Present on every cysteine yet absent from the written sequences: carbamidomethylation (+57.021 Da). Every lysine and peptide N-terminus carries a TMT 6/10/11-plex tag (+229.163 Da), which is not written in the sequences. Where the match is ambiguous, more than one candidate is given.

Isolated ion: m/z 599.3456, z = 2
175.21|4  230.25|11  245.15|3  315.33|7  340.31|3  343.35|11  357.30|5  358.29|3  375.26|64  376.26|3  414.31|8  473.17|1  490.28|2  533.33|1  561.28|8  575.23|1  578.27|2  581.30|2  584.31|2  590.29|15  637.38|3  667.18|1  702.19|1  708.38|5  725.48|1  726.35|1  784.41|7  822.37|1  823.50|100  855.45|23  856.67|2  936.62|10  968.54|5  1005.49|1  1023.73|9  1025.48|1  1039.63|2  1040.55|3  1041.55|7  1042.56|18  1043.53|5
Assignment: IAFFDLSR [confident]
Chemical formula: C54[13C]4H89N12[15N]O14
Theoretical neutral mass: 1196.6756 Da
Share of listed intensity explained: 79%
Source protein: Ankyrin repeat protein (PAPYR_10338, A0ABQ8U654)
Protein's organism: Paratrimastix pyriformis
Observed mass: 1196.677 Da
Stretches of unproven order: none
Explained peaks:
175.21: y1
375.26: y3
637.38: y5
784.41: y6
855.45: y7
343.35: b1
414.31: b2
561.28: b3
708.38: b4
823.50: b5
936.62: b6
1023.73: b7
245.15: y2-NH3
357.30: y3-H2O
315.33: a1
590.29: precursor-H2O 2+
376.26: y3 13C

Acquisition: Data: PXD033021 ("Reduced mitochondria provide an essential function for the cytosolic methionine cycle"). This sample is of Paratrimastix pyriformis origin. Enzyme: trypsin. The fragmentation method was CID, and the measurements were made on Orbitrap Fusion. Expect fragment mass errors of up to 0.5 m/z.